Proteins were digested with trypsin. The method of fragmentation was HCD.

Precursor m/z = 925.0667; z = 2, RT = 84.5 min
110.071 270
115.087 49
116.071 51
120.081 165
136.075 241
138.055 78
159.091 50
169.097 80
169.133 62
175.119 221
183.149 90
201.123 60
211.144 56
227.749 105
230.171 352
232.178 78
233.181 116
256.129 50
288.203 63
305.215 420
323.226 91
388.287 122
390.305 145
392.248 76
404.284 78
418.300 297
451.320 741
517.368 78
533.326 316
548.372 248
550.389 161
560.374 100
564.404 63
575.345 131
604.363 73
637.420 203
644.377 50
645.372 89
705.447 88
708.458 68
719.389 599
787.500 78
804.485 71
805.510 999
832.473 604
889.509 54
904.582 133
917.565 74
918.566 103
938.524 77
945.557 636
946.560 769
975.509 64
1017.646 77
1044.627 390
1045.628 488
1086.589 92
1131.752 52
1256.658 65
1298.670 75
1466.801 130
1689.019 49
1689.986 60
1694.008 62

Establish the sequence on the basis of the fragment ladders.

For the precursor at m/z 925.0667 in charge state 2+, the neutral mass is 1848.119 Da.

y series read C-terminus first; origin at water plus a proton (19.018):
y1 451.320: +432.302 = K(+304.21)
y2 550.389: +99.069 = V
y3 637.420: +87.031 = S
y4 708.458: +71.038 = A
y5 805.510: +97.052 = P
y6 904.582: +99.072 = V
The gap from the last y ion to the whole peptide (MH+) is 944.54, which corresponds to unidentified residues

Reading from the N-terminal end, the b series starts at a proton (1.007):
b1 418.300: +417.293 = L/I with the terminal +304.21
b2 533.326: +115.026 = D
b3 604.363: +71.037 = A
b4 719.389: +115.026 = D
b5 832.473: +113.084 = L/I
b6 945.557: +113.084 = L/I
b7 1044.627: +99.070 = V

The matched peptide is [TMTpro]-LDADLLVPASVK[TMTpro], calculated mass 1848.122 Da. These steps cannot tell L from I.

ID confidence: confident
Fragment annotation: y1 = 451.320, y2 = 550.389, y3 = 637.420, y4 = 708.458, y5 = 805.510, y6 = 904.582, b1 = 418.300, b2 = 533.326, b3 = 604.363, b4 = 719.389, b5 = 832.473, b6 = 945.557, b7 = 1044.627, y5-H2O = 787.500, a1 = 390.305, a6 = 917.565, PA internal = 169.097, PAS internal = 256.129, intact tag = 305.215, b7 M+1 = 1045.628